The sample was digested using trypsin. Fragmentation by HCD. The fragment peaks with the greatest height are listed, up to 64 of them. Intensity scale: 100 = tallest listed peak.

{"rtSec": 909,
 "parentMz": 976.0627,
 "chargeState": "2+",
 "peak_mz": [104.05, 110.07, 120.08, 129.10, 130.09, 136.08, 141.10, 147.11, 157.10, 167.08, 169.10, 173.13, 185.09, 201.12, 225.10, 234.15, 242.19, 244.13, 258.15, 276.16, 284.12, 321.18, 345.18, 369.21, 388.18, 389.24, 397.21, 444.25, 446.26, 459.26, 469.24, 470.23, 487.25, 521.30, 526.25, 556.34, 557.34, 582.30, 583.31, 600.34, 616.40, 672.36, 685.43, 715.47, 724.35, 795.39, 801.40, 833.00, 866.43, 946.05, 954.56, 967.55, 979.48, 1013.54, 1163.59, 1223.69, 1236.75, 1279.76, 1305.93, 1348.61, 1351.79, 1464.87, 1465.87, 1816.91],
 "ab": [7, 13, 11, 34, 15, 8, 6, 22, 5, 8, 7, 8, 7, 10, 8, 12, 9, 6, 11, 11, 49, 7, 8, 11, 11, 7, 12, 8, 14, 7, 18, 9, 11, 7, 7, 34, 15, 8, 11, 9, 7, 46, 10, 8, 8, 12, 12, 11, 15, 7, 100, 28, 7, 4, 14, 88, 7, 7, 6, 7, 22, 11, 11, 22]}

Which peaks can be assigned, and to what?
147.11: y1
276.16: y2
389.24: y3
446.26: y4
672.36: y6
801.40: y7
1223.69: y11
1351.79: y12
1464.87: y13
833.00: y15(2+)
388.18: b3
487.25: b4
600.34: b5
1279.76: b11
129.10: y1-H2O
130.09: y1-NH3
258.15: y2-H2O
469.24: b4-H2O
583.31: b5-NH3
459.26: a4
967.55: precursor-NH3(2+)
284.12: internal PEG
397.21: internal PEGL
526.25: internal PEGLE
1465.87: y13 isotope

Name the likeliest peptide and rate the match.
1. (carb)-KDTVIKPLLVEPEGLEK (98%)

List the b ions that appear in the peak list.
b3, b4, b5 and b11.

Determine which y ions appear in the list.
y1, y2, y3, y4, y6, y7, y11, y12, y13 and y15.